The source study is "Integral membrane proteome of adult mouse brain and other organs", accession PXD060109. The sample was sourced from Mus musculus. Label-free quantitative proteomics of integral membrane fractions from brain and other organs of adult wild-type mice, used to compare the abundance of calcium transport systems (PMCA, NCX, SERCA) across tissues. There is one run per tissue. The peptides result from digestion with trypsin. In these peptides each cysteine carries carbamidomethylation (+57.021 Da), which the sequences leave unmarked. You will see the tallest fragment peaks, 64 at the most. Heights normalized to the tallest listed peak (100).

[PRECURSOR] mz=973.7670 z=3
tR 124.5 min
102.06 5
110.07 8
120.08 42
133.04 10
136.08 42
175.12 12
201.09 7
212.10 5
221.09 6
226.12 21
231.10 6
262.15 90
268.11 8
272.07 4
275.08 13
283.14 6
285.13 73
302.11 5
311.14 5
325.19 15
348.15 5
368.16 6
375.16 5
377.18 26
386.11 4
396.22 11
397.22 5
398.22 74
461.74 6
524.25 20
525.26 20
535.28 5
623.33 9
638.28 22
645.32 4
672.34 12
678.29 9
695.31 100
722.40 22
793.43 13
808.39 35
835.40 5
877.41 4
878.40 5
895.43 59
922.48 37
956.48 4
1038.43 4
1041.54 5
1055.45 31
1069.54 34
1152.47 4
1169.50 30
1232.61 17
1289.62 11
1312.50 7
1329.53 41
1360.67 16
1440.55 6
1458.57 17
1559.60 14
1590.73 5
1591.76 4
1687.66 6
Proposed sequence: FHIPQVAEFYGATECNCSLGNFDSR - very strong, 99%
PTMs: only the fixed ones | Elemental formula: C127H183N35O41S2 | Precursor error: +1.4 ppm | Share of listed intensity explained: 96% | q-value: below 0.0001 | From protein: Long-chain fatty acid transport protein 4 (Slc27a4, Q91VE0) | Protein positions: 375-399 | Protein's organism: Mus musculus
Peak identities: 695.31 -> y6; 262.15 -> y2; 398.22 -> b3; 285.13 -> b2; 895.43 -> y8; 120.08 -> imm F; 136.08 -> imm Y; 1329.53 -> y11; 922.48 -> b8; 808.39 -> y7; 1069.54 -> b9; 1055.45 -> y9; 1169.50 -> y10; 377.18 -> y3; 722.40 -> b6; 638.28 -> y5; 226.12 -> internal-PQ; 524.25 -> y4; 525.26 -> internal-PQVAE; 1458.57 -> y12; 1232.61 -> b10; 1360.67 -> b12; 325.19 -> internal-PQV; 1559.60 -> y13; 275.08 -> internal-CN; 793.43 -> b7; 175.12 -> y1; 672.34 -> internal-PQVAEF; 396.22 -> internal-PQVA; 1289.62 -> b11; 133.04 -> imm C(cam); 678.29 -> y6-NH3; 623.33 -> b5; 110.07 -> imm H; 1312.50 -> y11-NH3; 201.09 -> internal-AE; 368.16 -> internal-FYG; 1440.55 -> y12-H2O; 461.74 -> b8^2+; 1687.66 -> y15; 221.09 -> internal-YG; 231.10 -> internal-TE; 397.22 -> b7^2+; 1041.54 -> a9; 1590.73 -> b14; 535.28 -> b9^2+; 348.15 -> y6^2+; 878.40 -> y8-NH3; 311.14 -> y5-NH3^2+; 102.06 -> imm E; 645.32 -> b11^2+; 1152.47 -> y10-NH3; 1038.43 -> y9-NH3; 877.41 -> y8-H2O